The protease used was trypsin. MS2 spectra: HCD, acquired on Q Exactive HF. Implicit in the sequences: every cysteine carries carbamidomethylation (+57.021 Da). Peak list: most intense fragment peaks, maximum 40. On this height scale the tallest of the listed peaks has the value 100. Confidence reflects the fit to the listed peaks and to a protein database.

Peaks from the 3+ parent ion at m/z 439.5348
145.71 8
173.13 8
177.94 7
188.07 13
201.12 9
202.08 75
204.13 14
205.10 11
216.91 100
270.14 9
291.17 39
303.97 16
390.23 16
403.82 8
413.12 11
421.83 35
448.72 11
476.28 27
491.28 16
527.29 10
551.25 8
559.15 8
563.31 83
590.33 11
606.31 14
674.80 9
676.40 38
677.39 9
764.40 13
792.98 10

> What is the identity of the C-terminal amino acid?
It is lysine (K).

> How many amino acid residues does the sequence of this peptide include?
Residues: 12.

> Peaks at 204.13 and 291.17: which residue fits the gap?
The gap amounts to 87.04; the matching residue is serine (S) at residue mass 87.03.

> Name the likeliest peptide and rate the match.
{"DCHLNADTVSGK": "firm"}

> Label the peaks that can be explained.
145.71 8 unknown
173.13 8 unknown
177.94 7 unknown
188.07 13 unknown
201.12 9 unknown
202.08 75 unknown
204.13 14 y2
205.10 11 unknown
216.91 100 unknown
270.14 9 unknown
291.17 39 y3
303.97 16 unknown
390.23 16 y4
403.82 8 unknown
413.12 11 b3
421.83 35 unknown
448.72 11 unknown
476.28 27 unknown
491.28 16 y5
527.29 10 unknown
551.25 8 unknown
559.15 8 unknown
563.31 83 unknown
590.33 11 unknown
606.31 14 y6
674.80 9 unknown
676.40 38 unknown
677.39 9 unknown
764.40 13 unknown
792.98 10 unknown